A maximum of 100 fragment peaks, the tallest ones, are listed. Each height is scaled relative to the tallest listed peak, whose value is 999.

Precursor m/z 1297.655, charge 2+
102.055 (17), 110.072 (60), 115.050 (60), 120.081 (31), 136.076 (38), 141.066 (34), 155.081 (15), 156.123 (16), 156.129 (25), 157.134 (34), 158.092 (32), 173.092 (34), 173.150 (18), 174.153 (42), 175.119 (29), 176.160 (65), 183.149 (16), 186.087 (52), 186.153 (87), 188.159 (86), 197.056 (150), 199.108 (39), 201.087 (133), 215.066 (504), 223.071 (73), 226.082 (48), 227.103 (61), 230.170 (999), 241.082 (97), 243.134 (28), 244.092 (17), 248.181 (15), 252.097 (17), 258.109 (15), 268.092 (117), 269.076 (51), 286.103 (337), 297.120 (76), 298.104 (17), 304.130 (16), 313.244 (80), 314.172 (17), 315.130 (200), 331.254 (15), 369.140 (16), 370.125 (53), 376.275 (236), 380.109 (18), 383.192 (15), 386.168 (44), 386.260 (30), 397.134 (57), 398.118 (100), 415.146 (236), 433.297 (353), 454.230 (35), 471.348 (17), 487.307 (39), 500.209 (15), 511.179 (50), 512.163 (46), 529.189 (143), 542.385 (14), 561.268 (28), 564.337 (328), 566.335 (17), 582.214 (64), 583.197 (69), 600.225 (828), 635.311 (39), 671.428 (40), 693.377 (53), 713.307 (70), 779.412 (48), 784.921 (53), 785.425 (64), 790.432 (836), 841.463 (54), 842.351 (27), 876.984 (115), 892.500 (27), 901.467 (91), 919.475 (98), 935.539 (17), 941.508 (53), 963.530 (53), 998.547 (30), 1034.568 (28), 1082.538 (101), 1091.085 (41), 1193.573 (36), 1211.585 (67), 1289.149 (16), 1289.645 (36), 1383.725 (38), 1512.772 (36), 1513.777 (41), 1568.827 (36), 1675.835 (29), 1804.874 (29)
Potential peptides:
1. (+229.16)-NAENAIEALK(+100.02)EYEPEMGK(+229.16) - 35%
Observed mass: 2593.295 Da
Fragment annotation: 102.055 (immonium E), 136.076 (immonium Y), 230.170 (intact tag), 297.120 (int. AEN-H2O), 314.172 (int. AIE), 315.130 (int. AEN), 376.275 (y1), 386.168 (int. AENA), 433.297 (y2), 564.337 (y3), 693.377 (y4), 790.432 (y5), 901.467 (y6-H2O), 919.475 (y6), 1082.538 (y7), 1193.573 (y8-H2O), 1211.585 (y8), 1289.149 (p-NH3²⁺), 1289.645 (p-NH3²⁺ iso1), 1383.725 (b10), 1512.772 (b11), 1513.777 (b11 iso1), 1675.835 (b12), 1804.874 (b13)

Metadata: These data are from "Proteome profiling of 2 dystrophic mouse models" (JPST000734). Organism(s): Mus musculus. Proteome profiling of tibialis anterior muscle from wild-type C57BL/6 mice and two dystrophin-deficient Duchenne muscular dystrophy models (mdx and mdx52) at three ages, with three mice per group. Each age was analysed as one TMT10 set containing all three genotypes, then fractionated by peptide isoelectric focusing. Conditions of this sample: strain: C57BL/6 background; material: tibialis anterior muscle; health: mixed: healthy and Duchenne muscular dystrophy models; time: 16 weeks of age; multiplexed genotypes: wild type, mdx, mdx52 (3 mice each); fraction: IEF fraction 12. Digestion was done with trypsin. The mass spectrometer used was Q Exactive, with HCD as the fragmentation method.